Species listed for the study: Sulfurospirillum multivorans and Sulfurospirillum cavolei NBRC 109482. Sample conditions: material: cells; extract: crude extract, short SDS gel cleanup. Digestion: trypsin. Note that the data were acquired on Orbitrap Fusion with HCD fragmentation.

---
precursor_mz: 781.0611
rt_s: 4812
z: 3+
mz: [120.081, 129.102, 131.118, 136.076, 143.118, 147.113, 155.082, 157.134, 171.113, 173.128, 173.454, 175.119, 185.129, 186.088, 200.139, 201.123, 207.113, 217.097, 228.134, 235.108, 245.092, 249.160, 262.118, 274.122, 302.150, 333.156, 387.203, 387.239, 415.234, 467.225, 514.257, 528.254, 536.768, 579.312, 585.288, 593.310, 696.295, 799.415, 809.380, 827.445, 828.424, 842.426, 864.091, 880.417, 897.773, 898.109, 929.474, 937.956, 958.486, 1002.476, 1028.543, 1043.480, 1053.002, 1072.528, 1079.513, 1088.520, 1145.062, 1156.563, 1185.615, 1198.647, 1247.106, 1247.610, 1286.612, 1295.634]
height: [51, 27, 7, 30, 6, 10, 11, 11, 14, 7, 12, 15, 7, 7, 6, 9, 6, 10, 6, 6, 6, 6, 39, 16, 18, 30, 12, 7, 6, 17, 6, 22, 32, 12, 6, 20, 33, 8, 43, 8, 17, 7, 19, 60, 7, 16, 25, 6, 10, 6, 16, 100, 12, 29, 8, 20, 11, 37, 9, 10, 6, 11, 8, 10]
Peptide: IC(cam)GSKPLAMNILYAINDYER
Reliability: 0.99
Precursor error: +0.4 ppm
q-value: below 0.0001
Protein: Dioxygenase (SMUL_0854, A0AA86AKA9)
Species: Sulfurospirillum multivorans
Neutral mass: 2340.161 Da
Labelled peaks: 1043.480 is y8 | 880.417 is y7 | 809.380 is y6 | 1156.563 is y9 | 696.295 is y5 | 536.768 is b10 2+ | 136.076 is Imm-Y | 1072.528 is b10 | 929.474 is b17-NH3 2+ | 593.310 is b11 2+ | 467.225 is y3 | 274.122 is b2 | 175.119 is y1 | 157.134 is int LA-CO | 958.486 is b9 | 1185.615 is b11 | 827.445 is b8 | 185.129 is int LA | 228.134 is int NI | 235.108 is int YA | 200.139 is int NI-CO | 207.113 is int YA-CO
Probably co-isolated: FNAVTPGFIATEMTDKLSDEIKESYTSK, charge 4, m/z 781.39; its peaks: 147.113 is y1 | 262.118 is b2 | 333.156 is b3 | 585.288 is y5 | 842.426 is y7 | 1286.612 is y11